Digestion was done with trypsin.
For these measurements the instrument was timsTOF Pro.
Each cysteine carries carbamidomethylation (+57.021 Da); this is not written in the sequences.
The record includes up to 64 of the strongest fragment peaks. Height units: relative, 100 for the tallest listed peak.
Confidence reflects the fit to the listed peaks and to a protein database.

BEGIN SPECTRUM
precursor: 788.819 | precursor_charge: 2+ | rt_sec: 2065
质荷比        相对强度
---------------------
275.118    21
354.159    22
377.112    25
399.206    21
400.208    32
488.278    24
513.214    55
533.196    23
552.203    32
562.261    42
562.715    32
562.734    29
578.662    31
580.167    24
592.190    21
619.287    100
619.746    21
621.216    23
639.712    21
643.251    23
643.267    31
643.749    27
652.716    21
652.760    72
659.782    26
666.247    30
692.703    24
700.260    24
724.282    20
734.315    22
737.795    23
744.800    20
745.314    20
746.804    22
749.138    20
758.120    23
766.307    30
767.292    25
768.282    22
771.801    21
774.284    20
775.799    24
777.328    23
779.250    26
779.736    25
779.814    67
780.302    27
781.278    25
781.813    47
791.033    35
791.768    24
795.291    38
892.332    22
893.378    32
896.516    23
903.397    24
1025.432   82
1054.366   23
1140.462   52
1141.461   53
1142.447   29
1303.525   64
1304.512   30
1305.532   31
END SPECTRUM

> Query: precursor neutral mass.
In daltons, 1575.623, from (m/z − 1.00728) × 2.

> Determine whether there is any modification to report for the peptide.
No modifications to list.

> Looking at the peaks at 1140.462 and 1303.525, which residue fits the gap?
That is a gap of 163.063, so it matches tyrosine (Y) (residue mass 163.063).

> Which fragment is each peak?
m/z 399.21: y3
m/z 562.26: y4
m/z 619.29: y5
m/z 1025.43: y8
m/z 513.21: y8++
m/z 1140.46: y9
m/z 1303.53: y10
m/z 745.31: y11++
m/z 552.20: b4
m/z 666.25: b5
m/z 795.29: b6
m/z 893.38: y7-H2O
m/z 643.27: y10-H2O++
m/z 643.75: y10-NH3++
m/z 767.29: a6
m/z 779.81: precursor-H2O++
m/z 780.30: precursor-NH3++
m/z 1141.46: y9 13C

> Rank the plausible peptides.
SWYDNEYGYSHR
Posterior probability: 0.99